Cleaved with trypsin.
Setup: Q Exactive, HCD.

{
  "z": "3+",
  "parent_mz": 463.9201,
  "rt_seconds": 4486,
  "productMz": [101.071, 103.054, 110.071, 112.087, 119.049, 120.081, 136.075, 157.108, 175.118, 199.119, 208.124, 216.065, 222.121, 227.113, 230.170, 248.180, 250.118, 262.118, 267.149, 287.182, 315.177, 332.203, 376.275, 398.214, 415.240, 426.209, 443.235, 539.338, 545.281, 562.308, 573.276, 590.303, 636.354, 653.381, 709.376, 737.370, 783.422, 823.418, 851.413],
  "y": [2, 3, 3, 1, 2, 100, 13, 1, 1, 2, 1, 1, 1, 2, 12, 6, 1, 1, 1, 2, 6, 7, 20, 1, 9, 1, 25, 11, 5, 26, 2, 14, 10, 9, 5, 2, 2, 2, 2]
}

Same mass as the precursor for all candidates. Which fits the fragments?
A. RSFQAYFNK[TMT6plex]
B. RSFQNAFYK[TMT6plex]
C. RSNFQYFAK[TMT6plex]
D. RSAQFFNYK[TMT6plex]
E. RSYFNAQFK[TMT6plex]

Candidate D. The counts of b and y ions that match are 2 for A, 4 for B, 1 for C, 10 for D and 1 for E.

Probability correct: 99%
Identified fragments: [(101.071, "imm Q"), (112.087, "imm R-NH3"), (120.081, "imm F"), (136.075, "imm Y"), (222.121, "b4^2+"), (227.113, "b2-NH3"), (230.170, "cleaved tag"), (262.118, "FN internal"), (287.182, "a3"), (315.177, "b3"), (376.275, "y1"), (415.240, "a4"), (426.209, "b7^2+"), (443.235, "b4"), (539.338, "y2"), (562.308, "a5"), (573.276, "b5-NH3"), (590.303, "b5"), (636.354, "y3-NH3"), (653.381, "y3"), (709.376, "a6"), (737.370, "b6"), (783.422, "y4-NH3"), (823.418, "a7"), (851.413, "b7")]